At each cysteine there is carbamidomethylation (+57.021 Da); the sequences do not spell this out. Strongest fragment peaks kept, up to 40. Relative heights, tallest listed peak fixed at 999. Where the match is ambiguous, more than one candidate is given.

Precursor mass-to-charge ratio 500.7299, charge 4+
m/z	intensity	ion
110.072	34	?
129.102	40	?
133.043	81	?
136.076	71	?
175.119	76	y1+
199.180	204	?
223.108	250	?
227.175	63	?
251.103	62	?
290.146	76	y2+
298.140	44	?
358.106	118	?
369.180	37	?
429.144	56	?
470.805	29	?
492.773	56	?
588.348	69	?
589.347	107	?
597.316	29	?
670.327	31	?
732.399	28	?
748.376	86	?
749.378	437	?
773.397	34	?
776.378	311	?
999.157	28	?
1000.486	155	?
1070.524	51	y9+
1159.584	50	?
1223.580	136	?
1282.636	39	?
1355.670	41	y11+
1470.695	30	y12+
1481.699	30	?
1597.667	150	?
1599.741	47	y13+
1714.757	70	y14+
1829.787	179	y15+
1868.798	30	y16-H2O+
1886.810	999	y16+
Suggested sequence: LGDDEDREPSLRPDDDR - confident, 99%
Mass error: +1.3 ppm
Share of listed intensity explained: 36%
Backbone bonds with an ion: 9 of 16
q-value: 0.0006
Source protein: Eukaryotic translation initiation factor 3 subunit A (EIF3A, Q14152)
Residues: 940-956
Organism: Homo sapiens

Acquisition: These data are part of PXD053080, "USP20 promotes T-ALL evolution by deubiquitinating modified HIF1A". The material is from Homo sapiens. Conditions of this sample: material: cell lysate immunoprecipitate; genotype: USP20-Flag overexpression; treatment: control IgG pull-down. The protease used was trypsin. Analysis was carried out on Orbitrap Exploris 480. Fragments with a clear isotope pattern were recalculated as singly charged ions.